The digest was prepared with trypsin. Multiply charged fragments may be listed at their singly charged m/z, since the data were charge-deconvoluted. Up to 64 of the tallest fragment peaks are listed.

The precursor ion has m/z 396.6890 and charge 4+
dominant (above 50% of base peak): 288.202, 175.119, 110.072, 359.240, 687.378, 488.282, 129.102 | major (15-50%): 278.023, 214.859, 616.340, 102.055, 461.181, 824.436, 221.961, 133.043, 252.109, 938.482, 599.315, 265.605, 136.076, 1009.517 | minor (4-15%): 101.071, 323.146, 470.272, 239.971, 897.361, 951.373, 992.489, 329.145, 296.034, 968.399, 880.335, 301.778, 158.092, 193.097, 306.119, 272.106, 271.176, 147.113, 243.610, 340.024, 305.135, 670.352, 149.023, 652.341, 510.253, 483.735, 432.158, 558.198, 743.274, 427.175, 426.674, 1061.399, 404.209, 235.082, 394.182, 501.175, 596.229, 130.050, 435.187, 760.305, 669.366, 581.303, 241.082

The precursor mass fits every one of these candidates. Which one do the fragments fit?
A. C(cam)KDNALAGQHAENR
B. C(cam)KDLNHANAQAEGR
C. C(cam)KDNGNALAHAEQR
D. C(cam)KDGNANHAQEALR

C(cam)KDGNANHAQEALR, listed as D.

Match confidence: 95%
Assigned peaks:
mz,ion
101.071,immonium Q
102.055,immonium E
110.072,immonium H
133.043,a1
158.092,y1-NH3
175.119,y1
252.109,internal NH
271.176,y2-NH3
272.106,b2-NH3
288.202,y2
323.146,internal ANH
329.145,internal AQE
359.240,y3
394.182,internal ANHA
404.209,y7-NH3++
461.181,b4
470.272,y4-H2O
488.282,y4
558.198,b5-NH3
599.315,y5-NH3
616.340,y5
669.366,y6-H2O
670.352,y6-NH3
687.378,y6
743.274,b7-NH3
760.305,b7
824.436,y7
880.335,b8-NH3
897.361,b8
938.482,y8
951.373,b9-NH3
968.399,b9
992.489,y9-NH3
1009.517,y9